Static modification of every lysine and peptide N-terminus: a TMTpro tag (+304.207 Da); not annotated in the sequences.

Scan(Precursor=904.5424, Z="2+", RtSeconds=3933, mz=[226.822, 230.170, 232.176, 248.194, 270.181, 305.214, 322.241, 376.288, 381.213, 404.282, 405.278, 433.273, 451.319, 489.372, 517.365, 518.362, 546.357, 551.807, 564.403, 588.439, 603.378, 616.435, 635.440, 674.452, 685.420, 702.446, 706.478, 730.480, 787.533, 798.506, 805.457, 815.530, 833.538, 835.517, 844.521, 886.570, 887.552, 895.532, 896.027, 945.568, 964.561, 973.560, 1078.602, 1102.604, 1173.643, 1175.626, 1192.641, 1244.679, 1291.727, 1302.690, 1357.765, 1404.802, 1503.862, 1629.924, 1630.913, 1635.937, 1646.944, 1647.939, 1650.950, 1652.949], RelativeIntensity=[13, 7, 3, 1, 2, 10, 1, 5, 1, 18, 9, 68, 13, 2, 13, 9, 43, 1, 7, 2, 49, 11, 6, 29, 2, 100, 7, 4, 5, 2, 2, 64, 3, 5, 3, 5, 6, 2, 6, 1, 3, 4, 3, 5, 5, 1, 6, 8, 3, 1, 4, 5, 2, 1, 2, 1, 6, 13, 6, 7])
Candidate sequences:
  VLVNNEEAALK: secure, 99%
Modified residues: only the fixed ones
Formula: C68[13C]14H140N16[15N]4O24
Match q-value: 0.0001
Organism: Bdellovibrio bacteriovorus
Precursor neutral mass: 1807.070 Da
Marked peaks: {"b1": 404.282, "b2": 517.365, "y1": 451.319, "b3": 616.435, "intact tag": 305.214, "b9": 1244.679, "y2": 564.403, "y4": 706.478, "precursor-NH3(2+)": 896.027, "y3": 635.440, "y8": 1192.641, "b8": 1173.643, "a1": 376.288, "y10": 1404.802, "y5": 835.517, "b7": 1102.604, "b10": 1357.765, "b6": 973.560, "b4": 730.480, "y7": 1078.602, "y9": 1291.727, "b5": 844.521, "y6": 964.561, "a3": 588.439, "a2": 489.372, "precursor-H2O(2+)": 895.532, "y8-NH3": 1175.626, "a6": 945.568}

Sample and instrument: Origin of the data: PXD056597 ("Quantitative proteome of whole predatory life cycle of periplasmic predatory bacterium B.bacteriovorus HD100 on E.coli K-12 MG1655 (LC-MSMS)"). Sample origin: Bdellovibrio bacteriovorus HD100. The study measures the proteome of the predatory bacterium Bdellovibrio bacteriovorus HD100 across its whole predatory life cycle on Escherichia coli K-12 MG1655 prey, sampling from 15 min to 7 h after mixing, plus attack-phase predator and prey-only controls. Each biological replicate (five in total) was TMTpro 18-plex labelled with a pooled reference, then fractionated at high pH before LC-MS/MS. Recorded for this sample: strain: HD100 and K-12 MG1655; material: cell pellet; genotype: wild type; medium: Ca/HEPES buffer. Proteins were cut into peptides with trypsin. The measurements were made on Orbitrap Fusion Lumos.